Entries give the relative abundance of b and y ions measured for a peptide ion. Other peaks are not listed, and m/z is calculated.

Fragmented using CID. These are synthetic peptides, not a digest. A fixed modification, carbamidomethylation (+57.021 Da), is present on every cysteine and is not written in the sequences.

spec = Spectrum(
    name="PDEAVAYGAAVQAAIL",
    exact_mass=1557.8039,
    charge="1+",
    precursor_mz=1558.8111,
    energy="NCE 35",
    MZ=[512.2351, 515.3188, 583.2722, 614.3872, 685.4243, 746.3356, 803.3570, 813.4828, 874.3941, 945.4312, 976.5462, 1044.4996, 1047.5834, 1172.5582, 1217.6888, 1243.5953, 1314.6324, 1427.7166, 1461.7584],
    I=[100, 20, 260, 60, 20, 220, 240, 60, 460, 939, 100, 999, 80, 460, 40, 799, 979, 799, 60],
    label=["b5", "y5", "b6", "y6", "y7", "b7", "b8", "y9", "b9", "b10", "y10", "b11", "y11", "b12", "y13", "b13", "b14", "b15", "y15"]
)

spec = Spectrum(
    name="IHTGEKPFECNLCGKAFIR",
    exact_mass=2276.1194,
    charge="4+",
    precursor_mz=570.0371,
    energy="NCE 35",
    MZ=[251.1503, 352.1979, 426.2314, 435.2714, 506.3085, 520.2640, 538.2620, 539.7949, 580.6288, 619.8102, 642.6502, 676.3328, 684.3315, 691.4250, 722.0190, 757.8658, 806.3922, 851.4556, 870.4396],
    I=[120, 10, 10, 20, 40, 10, 669, 20, 30, 40, 220, 999, 40, 30, 20, 30, 120, 10, 10],
    label=["b2", "b3", "y7^2+", "y3", "y4", "b9^2+", "b5", "y9^2+", "y14^3+", "y10^2+", "y16^3+", "y17^3+", "y11^2+", "y6", "y18^3+", "y12^2+", "y13^2+", "y7", "y14^2+"]
)

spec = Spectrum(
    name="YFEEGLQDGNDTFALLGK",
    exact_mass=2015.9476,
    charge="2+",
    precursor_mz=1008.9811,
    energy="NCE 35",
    MZ=[311.1390, 317.2183, 430.3024, 440.1816, 489.7664, 501.3395, 569.2242, 626.2457, 639.8199, 648.4079, 696.3619, 724.8726, 739.3297, 749.4556, 789.3939, 853.9152, 864.4825, 867.3883, 927.4494, 978.5255, 982.4153, 1035.5470, 1039.4368, 1150.5739, 1153.4796, 1268.5066, 1278.6324, 1369.5543, 1391.7166, 1448.7380, 1516.6227, 1577.7805, 1587.6598, 1700.7439, 1706.8231, 1813.8279, 1853.8916, 1870.8494],
    I=[40, 160, 150, 90, 20, 200, 140, 60, 20, 110, 30, 40, 280, 190, 140, 330, 160, 290, 70, 410, 340, 529, 40, 999, 70, 140, 470, 50, 200, 420, 90, 180, 100, 210, 30, 220, 10, 30],
    label=["b2", "y3", "y4", "b3", "y9^2+", "y5", "b4", "b5", "y12^2+", "y6", "y13^2+", "y14^2+", "b6", "y7", "y15^2+", "y16^2+", "y8", "b7", "y17^2+", "y9", "b8", "y10", "b9", "y11", "b10", "b11", "y12", "b12", "y13", "y14", "b13", "y15", "b14", "b15", "y16", "b16", "y17", "b17"]
)

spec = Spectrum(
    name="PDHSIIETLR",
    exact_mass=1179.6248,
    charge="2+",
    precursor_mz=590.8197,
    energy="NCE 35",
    MZ=[175.1190, 213.0870, 288.2030, 332.1767, 350.1459, 389.2507, 396.6980, 416.2504, 437.1779, 447.2218, 484.7798, 503.7638, 518.2933, 542.2933, 550.2620, 631.3774, 663.3461, 744.4614, 792.3887, 831.4935, 893.4363, 968.5524, 1006.5204, 1083.5793],
    I=[60, 10, 30, 60, 120, 130, 10, 20, 70, 20, 999, 30, 210, 200, 140, 480, 100, 380, 60, 579, 20, 170, 30, 20],
    label=["y1", "b2", "y2", "b6^2+", "b3", "y3", "b7^2+", "y7^2+", "b4", "b8^2+", "y8^2+", "b9^2+", "y4", "y9^2+", "b5", "y5", "b6", "y6", "b7", "y7", "b8", "y8", "b9", "y9"]
)

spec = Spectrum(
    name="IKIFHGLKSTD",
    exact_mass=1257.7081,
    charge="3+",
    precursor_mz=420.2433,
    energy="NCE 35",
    MZ=[134.0448, 235.0925, 242.1863, 320.2025, 348.7132, 355.2704, 379.1956, 405.2552, 450.2195, 452.7298, 469.3027, 509.2718, 512.8187, 563.3035, 573.3193, 620.3250, 696.4191, 757.3839, 904.4523],
    I=[10, 20, 80, 130, 20, 30, 290, 20, 30, 140, 20, 999, 30, 110, 589, 210, 30, 50, 10],
    label=["y1", "y2", "b2", "b5^2+", "b6^2+", "b3", "y7^2+", "b7^2+", "y4", "y8^2+", "b8^2+", "y9^2+", "b9^2+", "y5", "y10^2+", "y6", "b6", "y7", "y8"]
)

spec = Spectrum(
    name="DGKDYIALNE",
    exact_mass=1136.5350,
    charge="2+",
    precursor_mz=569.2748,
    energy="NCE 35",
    MZ=[262.1034, 290.1241, 301.1506, 346.6661, 375.1874, 382.1847, 416.1776, 438.7267, 446.2245, 483.2505, 495.7482, 511.7613, 579.2409, 692.3250, 722.3719, 763.3621, 837.3989, 876.4462, 965.4938, 990.4891],
    I=[420, 20, 30, 20, 170, 20, 50, 120, 500, 60, 270, 140, 100, 999, 120, 440, 30, 859, 20, 210],
    label=["y2", "b5^2+", "b3", "b6^2+", "y3", "b7^2+", "b4", "b8^2+", "y4", "y8^2+", "b9^2+", "y9^2+", "b5", "b6", "y6", "b7", "y7", "b8", "y8", "b9"]
)

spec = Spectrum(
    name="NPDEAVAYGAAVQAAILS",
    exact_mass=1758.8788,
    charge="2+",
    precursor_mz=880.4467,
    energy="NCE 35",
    MZ=[456.1725, 527.2096, 602.3508, 626.2780, 697.3151, 701.4192, 772.4564, 843.4935, 860.3785, 900.5149, 917.4000, 988.4371, 1059.4741, 1063.5782, 1134.6154, 1158.5426, 1233.6837, 1286.6012, 1357.6383, 1428.6754, 1541.7594],
    I=[64, 85, 106, 276, 213, 213, 871, 787, 489, 361, 999, 468, 149, 234, 298, 234, 43, 64, 43, 170, 85],
    label=["b4", "b5", "y6", "b6", "b7", "y7", "y8", "y9", "b8", "y10", "b9", "b10", "b11", "y11", "y12", "b12", "y13", "b13", "b14", "b15", "b16"]
)

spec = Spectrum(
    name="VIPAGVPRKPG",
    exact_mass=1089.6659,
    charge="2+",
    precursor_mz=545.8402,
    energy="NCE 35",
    MZ=[439.7640, 496.3060, 508.3242, 537.3395, 554.3409, 710.4308, 878.5207, 918.5883],
    I=[999, 10, 20, 10, 60, 30, 60, 10],
    label=["y9^2+", "y10^2+", "b10^2+", "b6", "y5", "y7", "y9", "b9"]
)

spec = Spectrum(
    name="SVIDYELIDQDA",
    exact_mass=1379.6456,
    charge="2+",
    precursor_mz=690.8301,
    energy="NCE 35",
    MZ=[300.1918, 333.1405, 415.2187, 448.1674, 561.2515, 578.2820, 674.3356, 707.3246, 803.3781, 820.4087, 933.4928, 966.4415, 1048.5198, 1081.4684, 1176.5782, 1194.5525],
    I=[75, 50, 100, 724, 400, 375, 724, 325, 474, 250, 999, 75, 100, 125, 50, 50],
    label=["b3", "y3", "b4", "y4", "y5", "b5", "y6", "b6", "y7", "b7", "b8", "y8", "b9", "y9", "b10", "y10"]
)

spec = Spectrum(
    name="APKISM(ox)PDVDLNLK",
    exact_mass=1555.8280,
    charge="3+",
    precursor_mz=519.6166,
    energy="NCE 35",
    MZ=[169.0972, 297.1921, 322.6754, 351.2133, 371.2018, 374.2398, 408.7267, 410.2762, 428.7153, 457.2531, 478.2495, 487.3239, 497.3082, 530.7708, 535.7630, 574.2868, 592.3050, 602.3508, 630.8289, 644.3436, 649.3265, 694.8763, 701.4192, 705.8685, 743.4027, 816.4462, 856.4233, 913.4989],
    I=[10, 30, 150, 30, 20, 40, 20, 40, 450, 999, 400, 130, 70, 50, 80, 30, 20, 390, 30, 420, 30, 200, 440, 50, 110, 40, 40, 250],
    label=["b2", "b3", "b6^2+", "y6^2+", "b7^2+", "y3", "y7^2+", "b4", "b8^2+", "y8^2+", "b9^2+", "y4", "b5", "y9^2+", "b10^2+", "y10^2+", "b11^2+", "y5", "y11^2+", "b6", "b12^2+", "y12^2+", "y6", "b13^2+", "y13^2+", "y7", "b8", "y8"]
)

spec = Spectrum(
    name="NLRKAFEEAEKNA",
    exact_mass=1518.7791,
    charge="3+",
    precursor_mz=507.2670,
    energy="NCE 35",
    MZ=[204.0979, 228.1343, 292.1874, 332.1928, 365.7216, 384.2354, 395.6825, 430.2429, 461.2354, 469.2167, 494.7642, 512.3303, 530.2827, 532.2725, 568.7828, 583.3674, 594.8040, 646.8333, 658.8515, 661.3151, 703.3754, 715.8730, 730.4359, 790.3577, 859.4785, 1188.6007],
    I=[70, 20, 10, 30, 40, 40, 20, 120, 120, 90, 250, 20, 70, 80, 20, 40, 260, 50, 999, 90, 110, 20, 20, 30, 30, 30],
    label=["y2", "b2", "b5^2+", "y3", "b6^2+", "b3", "y7^2+", "b7^2+", "y4", "y8^2+", "b8^2+", "b4", "b9^2+", "y5", "y10^2+", "b5", "b10^2+", "y11^2+", "b11^2+", "y6", "y12^2+", "b12^2+", "b6", "y7", "b7", "b10"]
)

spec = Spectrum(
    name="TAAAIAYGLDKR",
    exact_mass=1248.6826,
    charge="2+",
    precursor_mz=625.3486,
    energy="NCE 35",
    MZ=[175.1190, 244.1292, 303.2139, 315.1663, 376.2085, 411.7271, 418.2408, 428.2504, 468.2691, 499.2875, 503.7876, 531.3250, 538.2928, 539.3062, 574.8248, 588.3464, 662.3508, 719.3723, 751.4097, 822.4468, 832.4564, 935.5309, 947.4833, 1006.5680, 1075.5782, 1077.6051],
    I=[10, 120, 599, 180, 30, 60, 50, 120, 120, 100, 180, 110, 40, 470, 100, 460, 90, 50, 609, 999, 100, 460, 330, 90, 70, 60],
    label=["y1", "b3", "y2", "b4", "y6^2+", "y7^2+", "y3", "b5", "y8^2+", "b6", "y9^2+", "y4", "b11^2+", "y10^2+", "y11^2+", "y5", "b7", "b8", "y6", "y7", "b9", "y8", "b10", "y9", "b11", "y10"]
)

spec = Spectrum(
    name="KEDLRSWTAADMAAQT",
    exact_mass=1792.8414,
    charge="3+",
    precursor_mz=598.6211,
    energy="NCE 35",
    MZ=[248.1241, 373.1718, 508.7616, 521.2388, 544.2802, 579.7988, 637.3122, 702.8325, 729.3890, 738.3510, 773.8696, 837.8989],
    I=[22, 44, 33, 11, 55, 33, 44, 187, 33, 329, 494, 999],
    label=["y2", "b3", "b8^2+", "y5", "b9^2+", "b10^2+", "b11^2+", "b12^2+", "b6", "b13^2+", "b14^2+", "b15^2+"]
)